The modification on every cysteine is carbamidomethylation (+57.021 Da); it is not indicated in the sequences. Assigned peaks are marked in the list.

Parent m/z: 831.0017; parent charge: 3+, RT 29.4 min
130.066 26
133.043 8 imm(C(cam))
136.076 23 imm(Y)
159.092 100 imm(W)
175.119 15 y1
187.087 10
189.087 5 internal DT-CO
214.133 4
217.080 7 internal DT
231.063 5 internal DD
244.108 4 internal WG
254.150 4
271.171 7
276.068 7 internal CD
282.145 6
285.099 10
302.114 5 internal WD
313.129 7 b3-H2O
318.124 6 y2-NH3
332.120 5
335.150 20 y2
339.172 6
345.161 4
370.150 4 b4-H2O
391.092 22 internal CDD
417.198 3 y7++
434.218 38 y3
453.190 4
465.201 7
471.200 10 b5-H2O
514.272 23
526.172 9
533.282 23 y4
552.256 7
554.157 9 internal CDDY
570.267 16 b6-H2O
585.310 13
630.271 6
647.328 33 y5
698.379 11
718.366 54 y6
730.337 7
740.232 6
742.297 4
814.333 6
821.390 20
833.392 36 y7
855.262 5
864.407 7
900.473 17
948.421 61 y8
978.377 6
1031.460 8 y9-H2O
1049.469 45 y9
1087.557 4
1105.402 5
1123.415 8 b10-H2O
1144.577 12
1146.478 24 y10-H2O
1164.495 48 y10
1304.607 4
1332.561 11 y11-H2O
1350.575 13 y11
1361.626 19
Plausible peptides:
1) GSWGTVCDDYWDTN[Deamidated]DANVVCR | 99%
Mods: deamidation on N14 | Formula: C104H147N29O39S2 | Mass error: -0.8 ppm | Species: Homo sapiens

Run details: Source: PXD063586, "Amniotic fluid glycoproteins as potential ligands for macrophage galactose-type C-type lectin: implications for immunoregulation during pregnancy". Sample organism: Homo sapiens. The proteins were cleaved with trypsin. Acquired on Orbitrap Exploris 480.